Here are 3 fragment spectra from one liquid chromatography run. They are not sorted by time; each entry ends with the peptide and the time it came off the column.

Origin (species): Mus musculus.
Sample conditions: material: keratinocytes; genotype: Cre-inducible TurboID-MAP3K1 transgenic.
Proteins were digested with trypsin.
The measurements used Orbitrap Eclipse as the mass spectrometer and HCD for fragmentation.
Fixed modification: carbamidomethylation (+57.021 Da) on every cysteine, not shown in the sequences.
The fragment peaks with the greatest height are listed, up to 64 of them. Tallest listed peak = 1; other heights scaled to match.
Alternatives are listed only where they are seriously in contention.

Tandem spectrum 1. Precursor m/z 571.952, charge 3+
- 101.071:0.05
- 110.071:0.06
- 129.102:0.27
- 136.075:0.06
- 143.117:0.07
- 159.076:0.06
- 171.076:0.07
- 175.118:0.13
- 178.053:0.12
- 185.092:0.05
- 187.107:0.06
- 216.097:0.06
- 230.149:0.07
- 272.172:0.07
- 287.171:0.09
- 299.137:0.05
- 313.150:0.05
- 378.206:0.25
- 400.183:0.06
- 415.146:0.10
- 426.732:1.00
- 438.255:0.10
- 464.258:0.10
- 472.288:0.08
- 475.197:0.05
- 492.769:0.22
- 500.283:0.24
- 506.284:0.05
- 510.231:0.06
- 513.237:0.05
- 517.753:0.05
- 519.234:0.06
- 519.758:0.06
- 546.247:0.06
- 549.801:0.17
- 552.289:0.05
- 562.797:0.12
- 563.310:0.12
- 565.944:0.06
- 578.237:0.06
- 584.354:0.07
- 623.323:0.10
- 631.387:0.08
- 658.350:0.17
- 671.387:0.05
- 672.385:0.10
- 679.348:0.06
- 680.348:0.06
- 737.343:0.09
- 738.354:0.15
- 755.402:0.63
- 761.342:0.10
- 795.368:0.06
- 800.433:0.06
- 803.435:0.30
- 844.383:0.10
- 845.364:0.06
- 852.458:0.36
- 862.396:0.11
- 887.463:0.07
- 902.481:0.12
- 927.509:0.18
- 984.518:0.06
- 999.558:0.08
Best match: KSNDTSQTPPGETVPR
Estimated probability: 99%
Ion assignments:
| m/z | ion |
|---|---|
| 101.071 | imm. Q |
| 175.118 | y1 |
| 216.097 | internal SQ |
| 272.172 | y2 |
| 313.150 | b3-NH3 |
| 378.206 | y7++ |
| 426.732 | y8++ |
| 472.288 | y4 |
| 546.247 | b5 |
| 565.944 | p-H2O+++ |
| 658.350 | y6 |
| 755.402 | y7 |
| 761.342 | b7 |
| 844.383 | b8-H2O |
| 845.364 | b8-NH3 |
| 852.458 | y8 |
| 862.396 | b8 |
Recorded at 21.3 min

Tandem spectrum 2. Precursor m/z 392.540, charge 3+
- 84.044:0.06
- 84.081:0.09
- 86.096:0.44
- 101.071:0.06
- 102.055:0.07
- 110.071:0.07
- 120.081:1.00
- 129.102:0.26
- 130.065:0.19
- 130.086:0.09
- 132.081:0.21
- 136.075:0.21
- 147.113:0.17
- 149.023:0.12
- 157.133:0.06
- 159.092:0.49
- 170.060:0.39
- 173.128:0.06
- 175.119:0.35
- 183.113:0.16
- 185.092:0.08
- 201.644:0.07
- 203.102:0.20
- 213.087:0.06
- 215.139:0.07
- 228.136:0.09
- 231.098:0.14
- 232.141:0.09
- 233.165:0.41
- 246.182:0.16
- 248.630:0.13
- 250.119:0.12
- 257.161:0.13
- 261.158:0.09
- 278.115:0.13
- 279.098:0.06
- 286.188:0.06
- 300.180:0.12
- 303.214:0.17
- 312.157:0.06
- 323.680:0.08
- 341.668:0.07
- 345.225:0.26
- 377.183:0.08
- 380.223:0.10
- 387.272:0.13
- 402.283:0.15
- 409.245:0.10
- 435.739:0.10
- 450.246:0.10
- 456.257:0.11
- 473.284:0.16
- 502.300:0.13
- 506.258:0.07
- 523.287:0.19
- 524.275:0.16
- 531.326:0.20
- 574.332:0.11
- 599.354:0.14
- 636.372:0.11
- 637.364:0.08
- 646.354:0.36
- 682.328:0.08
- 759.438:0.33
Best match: WTELDEVKR
Estimated probability: 99%
Ion assignments:
| m/z | ion |
|---|---|
| 84.044 | imm. E-H2O |
| 84.081 | imm. K-NH3 |
| 86.096 | imm. L/I |
| 102.055 | imm. E |
| 159.092 | imm. W |
| 175.119 | y1 |
| 201.644 | y3++ |
| 257.161 | y4-H2O++ |
| 286.188 | y2-NH3 |
| 303.214 | y2 |
| 323.680 | y5++ |
| 380.223 | y6++ |
| 402.283 | y3 |
| 435.739 | y7-H2O++ |
| 531.326 | y4 |
| 646.354 | y5 |
| 759.438 | y6 |
Recorded at 28.8 min

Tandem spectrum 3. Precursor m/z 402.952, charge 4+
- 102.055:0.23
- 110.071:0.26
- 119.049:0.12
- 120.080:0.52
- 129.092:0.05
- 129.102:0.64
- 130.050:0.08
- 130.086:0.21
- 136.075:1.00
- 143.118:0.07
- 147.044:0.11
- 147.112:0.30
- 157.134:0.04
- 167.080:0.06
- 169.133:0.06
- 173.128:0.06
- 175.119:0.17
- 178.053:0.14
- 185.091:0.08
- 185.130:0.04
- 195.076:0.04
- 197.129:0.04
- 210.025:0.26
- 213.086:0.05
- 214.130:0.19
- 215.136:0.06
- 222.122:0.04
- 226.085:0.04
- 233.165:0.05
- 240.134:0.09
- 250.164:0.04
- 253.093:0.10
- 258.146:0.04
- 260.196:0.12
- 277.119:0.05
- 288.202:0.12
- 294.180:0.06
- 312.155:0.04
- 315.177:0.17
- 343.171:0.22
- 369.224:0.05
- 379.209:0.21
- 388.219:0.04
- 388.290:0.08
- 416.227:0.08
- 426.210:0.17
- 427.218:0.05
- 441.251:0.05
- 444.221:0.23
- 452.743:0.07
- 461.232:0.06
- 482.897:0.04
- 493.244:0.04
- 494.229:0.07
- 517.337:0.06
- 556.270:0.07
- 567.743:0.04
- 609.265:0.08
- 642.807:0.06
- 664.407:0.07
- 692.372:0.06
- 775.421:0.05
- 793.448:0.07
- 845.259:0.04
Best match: RGETENEEFEKLK
Estimated probability: 99%
Ion assignments:
| m/z | ion |
|---|---|
| 102.055 | imm. E |
| 120.080 | imm. F |
| 129.102 | y1-H2O |
| 130.086 | y1-NH3 |
| 147.112 | y1 |
| 214.130 | b2 |
| 250.164 | y4-H2O++ |
| 260.196 | y2 |
| 315.177 | a3 |
| 343.171 | b3 |
| 388.219 | y6-H2O++ |
| 388.290 | y3 |
| 416.227 | a4 |
| 426.210 | b4-H2O |
| 444.221 | b4 |
| 452.743 | y7-H2O++ |
| 517.337 | y4 |
| 664.407 | y5 |
| 775.421 | y6-H2O |
| 793.448 | y6 |
Recorded at 24.5 min